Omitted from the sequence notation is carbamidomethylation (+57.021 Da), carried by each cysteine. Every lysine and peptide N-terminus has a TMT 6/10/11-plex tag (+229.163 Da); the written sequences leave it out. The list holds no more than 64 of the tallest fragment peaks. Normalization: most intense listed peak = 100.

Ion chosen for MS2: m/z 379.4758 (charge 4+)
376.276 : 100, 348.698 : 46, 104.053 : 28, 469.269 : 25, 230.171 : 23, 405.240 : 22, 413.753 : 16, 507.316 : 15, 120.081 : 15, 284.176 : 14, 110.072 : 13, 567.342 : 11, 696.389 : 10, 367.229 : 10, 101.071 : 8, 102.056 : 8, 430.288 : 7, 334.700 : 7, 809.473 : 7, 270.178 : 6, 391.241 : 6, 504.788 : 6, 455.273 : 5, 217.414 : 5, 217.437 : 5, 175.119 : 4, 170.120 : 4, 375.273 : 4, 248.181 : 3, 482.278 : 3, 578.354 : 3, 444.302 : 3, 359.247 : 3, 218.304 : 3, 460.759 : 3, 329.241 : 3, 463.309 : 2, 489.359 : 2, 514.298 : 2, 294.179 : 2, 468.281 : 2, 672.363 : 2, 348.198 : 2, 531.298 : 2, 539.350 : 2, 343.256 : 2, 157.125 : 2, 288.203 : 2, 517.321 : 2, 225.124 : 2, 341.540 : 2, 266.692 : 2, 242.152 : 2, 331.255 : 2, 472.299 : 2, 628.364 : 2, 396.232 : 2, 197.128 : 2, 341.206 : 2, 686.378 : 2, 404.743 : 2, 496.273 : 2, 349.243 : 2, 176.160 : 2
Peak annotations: [(101.071, "imm Q"), (102.056, "imm E"), (104.053, "imm M"), (110.072, "imm H"), (230.171, "cleaved tag"), (242.152, "int. LQ"), (284.176, "b3^2"), (329.241, "b1"), (348.698, "b4^2"), (359.247, "y1-17"), (376.276, "y1"), (396.232, "b5-18^2"), (405.240, "b5^2"), (430.288, "b2"), (460.759, "b6-17^2"), (469.269, "b6^2"), (496.273, "b7-17^2"), (504.788, "b7^2"), (507.316, "y2"), (539.350, "a3"), (567.342, "b3"), (578.354, "y3"), (696.389, "b4"), (809.473, "b5")]
Call: VTHELQAMK - 99%
PTMs: only the fixed ones; Chemical formula: C61[13C]8H117N15[15N]2O18S; Calculated mass: 1513.8692 Da; Error: +3.2 ppm; Source protein: 26S proteasome regulatory subunit 6A (Psmc3, Q63569)

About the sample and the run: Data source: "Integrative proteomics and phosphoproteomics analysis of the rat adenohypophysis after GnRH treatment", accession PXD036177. The sample derives from Rattus norvegicus. Sample conditions: material: adenohypophysis; multiplexed conditions: negative control and GnRH (gonadorelin) treated. Digestion protease: trypsin. MS2 spectra: HCD, acquired on Q Exactive HF.